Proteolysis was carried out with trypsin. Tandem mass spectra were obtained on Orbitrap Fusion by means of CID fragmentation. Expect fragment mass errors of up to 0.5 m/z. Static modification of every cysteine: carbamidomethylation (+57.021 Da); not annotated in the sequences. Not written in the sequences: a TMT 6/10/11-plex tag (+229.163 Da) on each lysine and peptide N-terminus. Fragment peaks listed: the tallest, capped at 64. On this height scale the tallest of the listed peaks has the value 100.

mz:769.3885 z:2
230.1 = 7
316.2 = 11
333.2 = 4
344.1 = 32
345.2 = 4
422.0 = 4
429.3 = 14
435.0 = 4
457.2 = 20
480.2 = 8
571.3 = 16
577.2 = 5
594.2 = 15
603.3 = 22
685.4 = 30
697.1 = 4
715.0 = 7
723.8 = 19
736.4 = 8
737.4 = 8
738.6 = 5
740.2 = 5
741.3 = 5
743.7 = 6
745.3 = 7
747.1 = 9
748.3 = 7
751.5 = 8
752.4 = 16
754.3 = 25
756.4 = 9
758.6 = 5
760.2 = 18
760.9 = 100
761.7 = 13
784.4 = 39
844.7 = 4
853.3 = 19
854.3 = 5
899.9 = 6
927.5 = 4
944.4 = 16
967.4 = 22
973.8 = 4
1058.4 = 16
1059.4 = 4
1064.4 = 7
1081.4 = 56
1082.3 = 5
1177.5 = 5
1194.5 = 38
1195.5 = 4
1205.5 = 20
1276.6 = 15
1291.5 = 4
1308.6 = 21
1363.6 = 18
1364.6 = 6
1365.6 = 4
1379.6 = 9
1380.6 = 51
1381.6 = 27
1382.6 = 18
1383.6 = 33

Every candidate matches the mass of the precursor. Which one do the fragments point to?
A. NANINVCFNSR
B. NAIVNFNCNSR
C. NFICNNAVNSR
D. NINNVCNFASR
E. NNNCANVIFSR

Candidate D. The matched b and y ions number 5 for A, 5 for B, 4 for C, 18 for D and 4 for E.

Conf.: 99%
Interpreted peaks: {"316.2": "a1", "333.2": "y3", "344.1": "b1", "429.3": "a2", "457.2": "b2", "480.2": "y4", "571.3": "b3", "577.2": "y5-NH3", "594.2": "y5", "685.4": "b4", "754.3": "y6", "756.4": "a5", "760.2": "precursor-H2O++", "784.4": "b5", "853.3": "y7", "854.3": "y7 13C", "927.5": "b6-NH3", "944.4": "b6", "967.4": "y8", "1058.4": "b7", "1059.4": "b7 13C", "1064.4": "y9-NH3", "1081.4": "y9", "1082.3": "y9 13C", "1194.5": "y10", "1195.5": "y10 13C", "1205.5": "b8", "1276.6": "b9", "1363.6": "b10", "1364.6": "b10 13C"}